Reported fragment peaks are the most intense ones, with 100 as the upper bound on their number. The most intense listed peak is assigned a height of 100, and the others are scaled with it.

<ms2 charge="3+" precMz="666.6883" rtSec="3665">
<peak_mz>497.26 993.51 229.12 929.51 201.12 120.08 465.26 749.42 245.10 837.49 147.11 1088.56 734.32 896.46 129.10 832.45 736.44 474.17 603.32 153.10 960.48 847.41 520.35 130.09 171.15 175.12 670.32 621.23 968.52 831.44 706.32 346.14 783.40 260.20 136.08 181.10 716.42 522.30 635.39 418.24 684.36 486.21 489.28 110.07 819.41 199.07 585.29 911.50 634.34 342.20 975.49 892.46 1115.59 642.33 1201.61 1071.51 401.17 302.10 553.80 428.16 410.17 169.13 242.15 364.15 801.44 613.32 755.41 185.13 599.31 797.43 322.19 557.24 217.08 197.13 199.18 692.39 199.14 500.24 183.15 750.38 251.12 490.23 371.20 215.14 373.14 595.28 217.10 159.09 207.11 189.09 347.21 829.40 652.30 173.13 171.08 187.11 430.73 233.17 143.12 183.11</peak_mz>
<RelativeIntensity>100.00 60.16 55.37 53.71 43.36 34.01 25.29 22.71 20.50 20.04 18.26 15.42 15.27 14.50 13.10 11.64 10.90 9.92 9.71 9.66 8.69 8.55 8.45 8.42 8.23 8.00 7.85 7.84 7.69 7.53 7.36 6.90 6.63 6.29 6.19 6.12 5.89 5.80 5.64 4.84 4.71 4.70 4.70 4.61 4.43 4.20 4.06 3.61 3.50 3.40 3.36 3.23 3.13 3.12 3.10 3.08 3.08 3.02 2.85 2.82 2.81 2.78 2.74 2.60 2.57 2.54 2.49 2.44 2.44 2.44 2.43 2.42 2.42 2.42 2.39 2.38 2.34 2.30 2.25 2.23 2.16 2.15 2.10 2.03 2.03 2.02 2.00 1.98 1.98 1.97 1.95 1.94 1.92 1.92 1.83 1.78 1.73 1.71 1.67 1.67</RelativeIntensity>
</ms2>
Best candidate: VVDGEIALLQEDLNAATAR
Probability: 90%
PTMs: none
Molecular formula: C85H144N24O31
Precursor mass error: +0.1 ppm
Matched intensity: 9%
Backbone bonds with an ion: 13 of 18
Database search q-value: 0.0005
Order taken from the database: D3-G4, L9-Q10, D12-L13, T17-A18
Labelled peaks: 171.15 = a2; 175.12 = y1; 199.14 = b2; 347.21 = y3; 371.20 = b4; 418.24 = y4; 489.28 = y5; 500.24 = b5; 603.32 = y6; 613.32 = b6; 684.36 = b7; 797.43 = b8; 831.44 = y8; 960.48 = y9; 1071.51 = y10-NH3; 1201.61 = y11

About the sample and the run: The sample derives from Triticum aestivum. GFP-tagged wheat proteins TaRACK1B, TaSGT1 and TaHSP90 were transiently expressed in wheat protoplasts and immunoprecipitated to identify their co-purifying interacting proteins by LC-MS/MS. Each run holds the pull-down of one bait protein. The sample: material: protoplasts; genotype: transient expression of TaSGT1-GFP; treatment: bait TaSGT1-GFP; time: 16 h after transfection; extract: immunoprecipitation eluate. The sample was digested using trypsin. Fragmentation = HCD.